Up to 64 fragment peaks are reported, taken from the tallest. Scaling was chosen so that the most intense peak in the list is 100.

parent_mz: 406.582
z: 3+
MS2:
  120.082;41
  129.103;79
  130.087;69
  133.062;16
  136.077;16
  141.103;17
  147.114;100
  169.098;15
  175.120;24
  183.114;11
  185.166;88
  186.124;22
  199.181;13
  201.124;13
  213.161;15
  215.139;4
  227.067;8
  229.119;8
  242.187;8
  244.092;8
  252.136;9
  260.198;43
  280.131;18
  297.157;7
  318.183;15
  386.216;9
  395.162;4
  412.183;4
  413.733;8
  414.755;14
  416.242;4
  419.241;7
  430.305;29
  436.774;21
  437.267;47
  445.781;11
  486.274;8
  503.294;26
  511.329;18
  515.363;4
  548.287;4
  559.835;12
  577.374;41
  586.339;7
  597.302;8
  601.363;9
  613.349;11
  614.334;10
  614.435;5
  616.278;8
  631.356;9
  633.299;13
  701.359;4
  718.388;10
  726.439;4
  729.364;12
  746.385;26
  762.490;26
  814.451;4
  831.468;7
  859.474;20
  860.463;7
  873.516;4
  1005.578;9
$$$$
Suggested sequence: VLDQK(cam)FGIIK [fairly confident]
Mods: carbamidomethylation on K5; Chemical formula: C57H96N14O15; Monoisotopic mass: 1216.7180 Da; Bond coverage: 8 of 9; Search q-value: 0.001
Fragment ions:
  147.114 y(1)
  260.198 y(2)
  430.305 y(4)
  577.374 y(5)
  762.490 y(6)
  445.781 y(7)++
  1005.578 y(8)
  503.294 y(8)++
  559.835 y(9)++
  213.161 b(2)
  129.103 y(1)-H2O
  130.087 y(1)-NH3
  242.187 y(2)-H2O
  873.516 y(7)-NH3
  437.267 y(7)-NH3++
  185.166 a(2)
  201.124 internal-LD-CO
  229.119 internal-LD
  244.092 internal-DQ
  318.183 internal-FGI
  120.082 imm. F

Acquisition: Sample: Arabidopsis thaliana. The sample: strain: Col-0; genotype: wild type; material: seedlings (cotyledons); treatment: none (no lincomycin); time: 6 days after sowing; extract: soluble protein fraction. The peptides result from digestion with trypsin. Instrument: Q Exactive.